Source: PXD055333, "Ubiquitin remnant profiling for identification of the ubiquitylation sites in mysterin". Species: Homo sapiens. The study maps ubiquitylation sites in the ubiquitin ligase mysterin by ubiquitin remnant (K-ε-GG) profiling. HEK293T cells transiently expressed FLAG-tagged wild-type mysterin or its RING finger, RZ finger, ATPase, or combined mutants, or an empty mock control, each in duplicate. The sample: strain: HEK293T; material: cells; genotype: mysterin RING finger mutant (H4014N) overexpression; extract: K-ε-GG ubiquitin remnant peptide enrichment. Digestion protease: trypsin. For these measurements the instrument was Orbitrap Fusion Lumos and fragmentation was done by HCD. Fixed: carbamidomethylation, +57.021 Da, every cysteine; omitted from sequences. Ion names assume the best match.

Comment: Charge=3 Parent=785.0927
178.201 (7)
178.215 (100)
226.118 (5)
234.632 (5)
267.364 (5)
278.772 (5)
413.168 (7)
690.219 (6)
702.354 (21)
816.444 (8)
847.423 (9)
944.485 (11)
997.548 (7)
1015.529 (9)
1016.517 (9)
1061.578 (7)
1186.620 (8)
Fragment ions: 702.354 -> y7, 944.485 -> y9 +EL, 1186.620 -> y10 +K[GG]
ID: AVPFQNAILNVK[GG]ELGGADNIR
Confidence: 60%
Not ruled out: something else [40%]
Observed mass: 2352.256 Da